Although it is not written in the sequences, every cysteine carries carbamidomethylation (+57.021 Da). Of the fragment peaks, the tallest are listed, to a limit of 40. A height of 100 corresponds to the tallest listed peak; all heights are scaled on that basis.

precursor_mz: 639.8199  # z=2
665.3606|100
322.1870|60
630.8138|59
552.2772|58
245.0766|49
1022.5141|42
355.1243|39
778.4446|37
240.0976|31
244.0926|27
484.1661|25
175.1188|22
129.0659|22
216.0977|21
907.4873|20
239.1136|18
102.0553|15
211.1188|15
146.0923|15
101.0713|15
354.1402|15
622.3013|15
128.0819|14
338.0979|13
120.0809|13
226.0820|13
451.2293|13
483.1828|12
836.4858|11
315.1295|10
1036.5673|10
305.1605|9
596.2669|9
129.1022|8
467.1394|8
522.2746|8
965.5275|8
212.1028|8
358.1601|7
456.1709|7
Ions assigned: 175.1188 is y1 +R, 322.1870 is y2 +F, 451.2293 is y3 +E, 552.2772 is y4 +T, 665.3606 is y5 +L, 778.4446 is y6 +I, 907.4873 is y7 +E, 1022.5141 is y8 +D, 305.1605 is y2-NH3, 239.1136 is b2-H2O, 240.0976 is b2-NH3, 354.1402 is b3-H2O, 355.1243 is b3-NH3, 483.1828 is b4-H2O, 484.1661 is b4-NH3, 596.2669 is b5-H2O, 101.0713 is a1, 630.8138 is p-H2O++, 216.0977 is int. QD-CO, 244.0926 is int. QD, 245.0766 is int. DE, 358.1601 is int. DEI, 102.0553 is immonium E, 120.0809 is immonium F
Top hit: QQDEILTEFR (prob. 0.99)
PTMs: none | Molecular formula: C55H87N15O20 | Protein match: SEC14-like protein 2 (sec14l7, A0A8C4DZT9) | Location: 11-20 | Measured neutral mass: 1277.625 Da | Stretches of unproven order: none

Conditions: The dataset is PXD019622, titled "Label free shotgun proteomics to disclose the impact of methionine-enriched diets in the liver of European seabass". Organism of origin: Dicentrarchus labrax. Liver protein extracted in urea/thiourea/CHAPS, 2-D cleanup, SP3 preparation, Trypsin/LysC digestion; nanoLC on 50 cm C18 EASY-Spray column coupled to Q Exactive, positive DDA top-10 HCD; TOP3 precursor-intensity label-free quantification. Sample details: material: liver; time: 85 days of feeding. Enzyme used for proteolysis: trypsin. Spectrometer: Q Exactive.